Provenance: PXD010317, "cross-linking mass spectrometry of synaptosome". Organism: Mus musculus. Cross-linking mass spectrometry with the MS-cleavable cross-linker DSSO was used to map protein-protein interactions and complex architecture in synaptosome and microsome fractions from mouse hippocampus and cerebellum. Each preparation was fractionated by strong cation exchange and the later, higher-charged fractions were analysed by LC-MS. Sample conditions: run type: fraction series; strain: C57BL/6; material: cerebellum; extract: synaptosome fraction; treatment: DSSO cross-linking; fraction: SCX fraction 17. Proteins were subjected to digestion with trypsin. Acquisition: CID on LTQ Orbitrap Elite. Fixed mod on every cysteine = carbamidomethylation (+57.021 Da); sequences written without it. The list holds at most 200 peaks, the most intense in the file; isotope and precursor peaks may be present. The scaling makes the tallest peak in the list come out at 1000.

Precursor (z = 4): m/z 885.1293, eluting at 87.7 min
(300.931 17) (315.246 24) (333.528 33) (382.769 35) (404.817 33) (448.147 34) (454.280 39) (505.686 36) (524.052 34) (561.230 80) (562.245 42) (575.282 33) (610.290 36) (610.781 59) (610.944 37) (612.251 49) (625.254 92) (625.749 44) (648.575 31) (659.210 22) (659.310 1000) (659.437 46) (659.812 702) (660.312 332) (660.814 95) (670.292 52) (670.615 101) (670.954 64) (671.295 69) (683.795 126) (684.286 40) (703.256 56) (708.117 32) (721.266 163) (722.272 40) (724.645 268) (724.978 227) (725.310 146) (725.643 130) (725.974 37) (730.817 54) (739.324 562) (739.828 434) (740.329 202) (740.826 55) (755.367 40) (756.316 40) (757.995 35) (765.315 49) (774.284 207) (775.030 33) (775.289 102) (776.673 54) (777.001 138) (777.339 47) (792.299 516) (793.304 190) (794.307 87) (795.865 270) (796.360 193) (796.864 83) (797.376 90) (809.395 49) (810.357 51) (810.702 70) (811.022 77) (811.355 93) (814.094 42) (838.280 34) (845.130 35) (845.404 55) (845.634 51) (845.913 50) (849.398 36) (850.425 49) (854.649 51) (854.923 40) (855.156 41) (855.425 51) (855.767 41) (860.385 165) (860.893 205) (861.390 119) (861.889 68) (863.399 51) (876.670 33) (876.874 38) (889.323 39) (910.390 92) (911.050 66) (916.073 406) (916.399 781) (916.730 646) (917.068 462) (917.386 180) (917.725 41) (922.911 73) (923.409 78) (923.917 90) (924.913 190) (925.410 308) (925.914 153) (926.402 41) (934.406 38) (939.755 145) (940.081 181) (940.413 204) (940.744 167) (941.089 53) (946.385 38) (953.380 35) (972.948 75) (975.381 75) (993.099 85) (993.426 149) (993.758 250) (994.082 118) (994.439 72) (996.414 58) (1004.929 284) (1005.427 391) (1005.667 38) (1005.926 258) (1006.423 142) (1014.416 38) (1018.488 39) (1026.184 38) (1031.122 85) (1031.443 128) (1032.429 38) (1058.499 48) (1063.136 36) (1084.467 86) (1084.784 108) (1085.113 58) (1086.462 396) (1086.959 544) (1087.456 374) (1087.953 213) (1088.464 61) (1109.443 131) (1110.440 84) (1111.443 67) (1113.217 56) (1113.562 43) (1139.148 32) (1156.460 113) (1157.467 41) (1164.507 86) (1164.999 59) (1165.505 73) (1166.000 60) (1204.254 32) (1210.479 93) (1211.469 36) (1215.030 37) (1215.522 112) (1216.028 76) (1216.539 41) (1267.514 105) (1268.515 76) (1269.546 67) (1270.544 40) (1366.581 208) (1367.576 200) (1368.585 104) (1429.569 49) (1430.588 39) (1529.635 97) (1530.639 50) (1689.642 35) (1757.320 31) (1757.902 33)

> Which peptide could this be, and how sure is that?
TGECLCAPGYTGVYCEELCPPGSHGAHCELR (high)

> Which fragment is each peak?
610.781 y11++
659.310 y12++
739.324 y13++
795.865 y14++
860.385 y15++
924.913 y16++
1004.929 y17++
670.292 y17+++
1086.462 y18++
724.645 y18+++
1164.507 y20++
776.673 y20+++
1215.030 y21++
810.357 y21+++
916.073 y24+++
939.755 y25+++
993.099 y26+++
448.147 b4
561.230 b5
721.266 b6
792.299 b7
946.385 b9
1109.443 b10
1210.479 b11
1267.514 b12
1366.581 b13
1529.635 b14
1689.642 b15
730.817 y13-NH3++
916.399 y16-NH3++
996.414 y17-NH3++
703.256 b6-H2O
774.284 b7-H2O
575.282 int. PGYTGV
659.812 y12++ 13C
660.312 y12++ 13C2
660.814 y12++ 13C3
722.272 b6 13C
724.978 y18+++ 13C
725.310 y18+++ 13C2
725.643 y18+++ 13C3
739.828 y13++ 13C
740.329 y13++ 13C2
740.826 y13++ 13C3
775.289 b7-H2O 13C
777.001 y20+++ 13C
777.339 y20+++ 13C2
793.304 b7 13C
794.307 b7 13C2
796.360 y14++ 13C
796.864 y14++ 13C2
860.893 y15++ 13C
861.390 y15++ 13C2
861.889 y15++ 13C3
925.410 y16++ 13C
925.914 y16++ 13C2
940.081 y25+++ 13C
940.413 y25+++ 13C2
940.744 y25+++ 13C3
993.426 y26+++ 13C
993.758 y26+++ 13C2
1005.427 y17++ 13C
1005.926 y17++ 13C2
1006.423 y17++ 13C3
1086.959 y18++ 13C
1087.456 y18++ 13C2
1087.953 y18++ 13C3
1110.440 b10 13C
1111.443 b10 13C2
1164.999 y20++ 13C
1165.505 y20++ 13C2
1166.000 y20++ 13C3
1268.515 b12 13C
1367.576 b13 13C
1368.585 b13 13C2
1530.639 b14 13C

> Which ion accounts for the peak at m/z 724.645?
The identity of the m/z 724.645 peak is y18+++: the last 18 residues (YCEELCPPGSHGAHCELR), charge 3+.

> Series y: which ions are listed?
y11, y12, y13, y14, y15, y16, y17, y18, y20, y21, y24, y25 and y26.

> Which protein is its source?
Multiple epidermal growth factor-like domains protein 11 (Megf11, Q80T91), residues 200 to 230.

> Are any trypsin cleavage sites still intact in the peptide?
There are none.